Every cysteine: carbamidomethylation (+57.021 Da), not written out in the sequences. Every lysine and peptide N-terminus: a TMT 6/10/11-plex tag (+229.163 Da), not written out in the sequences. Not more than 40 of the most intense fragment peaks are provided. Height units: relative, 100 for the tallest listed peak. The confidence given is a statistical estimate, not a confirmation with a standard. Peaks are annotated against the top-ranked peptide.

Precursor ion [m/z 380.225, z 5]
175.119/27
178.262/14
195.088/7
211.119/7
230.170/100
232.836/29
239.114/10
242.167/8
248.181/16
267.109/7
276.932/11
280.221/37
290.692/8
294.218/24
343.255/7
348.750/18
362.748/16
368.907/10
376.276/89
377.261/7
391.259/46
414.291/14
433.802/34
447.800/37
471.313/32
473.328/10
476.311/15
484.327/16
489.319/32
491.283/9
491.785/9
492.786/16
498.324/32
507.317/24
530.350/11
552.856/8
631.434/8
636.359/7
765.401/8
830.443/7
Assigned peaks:
376.276 → y1 +K
507.317 → y2 +M
636.359 → y3 +E
765.401 → y4 +E
294.218 → b1^2+ +K
362.748 → b2^2+ +H
242.167 → b2^3+
391.259 → b3^2+ +G
447.800 → b4^2+ +L
498.324 → b5^2+ +T
489.319 → b5-H2O^2+
230.170 → cleaved tag
Call: KHGLTHEEMK
Estimated probability: 0.99
Next best: none
Modifications: only the fixed ones | Matched intensity: 51% | Cleavages seen: 9 of 9 | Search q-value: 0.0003 | Precursor neutral mass: 1896.089 Da

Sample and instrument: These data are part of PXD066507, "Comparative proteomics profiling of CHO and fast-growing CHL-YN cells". The sample originates from Cricetulus griseus. The study compares the proteomes of antibody-producing Chinese hamster lung (CHL-YN) cells, antibody-producing CHO-K1 cells and Chinese hamster lung tissue. The aim is to find which features of the fast-growing CHL-YN host come from the tissue and which are unique to the cell line. Biological triplicates of each group were TMT10plex-labelled, pooled and fractionated into 24 fractions, so each run holds all groups. Sample details: tmt channels: CHO-K1-IgG cells, CHL-YN-IgG cells, lung tissue (triplicates); fraction: 12. The digest was prepared with trypsin. Mass spectrometer: Orbitrap Fusion Lumos. Fragmentation method: HCD.